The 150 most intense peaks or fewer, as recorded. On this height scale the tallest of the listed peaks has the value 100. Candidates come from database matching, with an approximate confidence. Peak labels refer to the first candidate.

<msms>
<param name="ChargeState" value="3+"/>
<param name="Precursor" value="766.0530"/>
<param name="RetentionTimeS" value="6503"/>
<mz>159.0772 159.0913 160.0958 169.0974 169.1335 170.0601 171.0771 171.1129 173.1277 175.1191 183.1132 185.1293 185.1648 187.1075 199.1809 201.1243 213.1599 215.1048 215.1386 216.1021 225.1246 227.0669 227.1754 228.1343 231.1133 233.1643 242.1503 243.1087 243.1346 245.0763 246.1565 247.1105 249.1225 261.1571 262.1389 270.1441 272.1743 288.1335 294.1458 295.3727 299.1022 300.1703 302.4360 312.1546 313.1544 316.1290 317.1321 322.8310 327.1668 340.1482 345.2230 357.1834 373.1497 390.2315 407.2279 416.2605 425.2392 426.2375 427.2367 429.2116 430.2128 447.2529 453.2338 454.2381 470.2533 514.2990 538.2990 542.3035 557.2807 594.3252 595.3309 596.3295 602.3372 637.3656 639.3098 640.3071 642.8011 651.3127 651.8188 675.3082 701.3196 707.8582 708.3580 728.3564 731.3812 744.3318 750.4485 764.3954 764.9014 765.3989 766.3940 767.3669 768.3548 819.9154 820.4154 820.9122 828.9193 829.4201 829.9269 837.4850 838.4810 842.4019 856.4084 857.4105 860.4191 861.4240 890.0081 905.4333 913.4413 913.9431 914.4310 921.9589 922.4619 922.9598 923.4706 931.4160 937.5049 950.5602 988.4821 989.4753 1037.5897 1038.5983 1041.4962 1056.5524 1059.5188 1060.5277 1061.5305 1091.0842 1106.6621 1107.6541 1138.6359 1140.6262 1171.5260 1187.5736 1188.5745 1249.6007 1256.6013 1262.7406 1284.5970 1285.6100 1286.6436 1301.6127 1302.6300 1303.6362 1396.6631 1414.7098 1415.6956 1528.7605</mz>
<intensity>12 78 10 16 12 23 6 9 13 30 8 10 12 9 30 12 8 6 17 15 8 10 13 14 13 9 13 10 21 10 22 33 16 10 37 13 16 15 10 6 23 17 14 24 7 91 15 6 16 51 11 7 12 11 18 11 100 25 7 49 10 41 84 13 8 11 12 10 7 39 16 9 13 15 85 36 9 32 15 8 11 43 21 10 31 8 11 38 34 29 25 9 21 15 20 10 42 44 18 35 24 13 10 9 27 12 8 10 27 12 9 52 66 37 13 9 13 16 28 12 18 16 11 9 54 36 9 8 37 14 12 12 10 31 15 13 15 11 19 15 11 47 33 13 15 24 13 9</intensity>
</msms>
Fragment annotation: none
Assignment: unidentified

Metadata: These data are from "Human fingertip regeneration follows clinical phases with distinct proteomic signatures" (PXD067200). The sample was taken from Homo sapiens. Conditions of this sample: material: wound fluid; clinical group: fingertip amputation wound; treatment: silicone finger cap. Digestion was done with trypsin. Recorded on Q Exactive HF.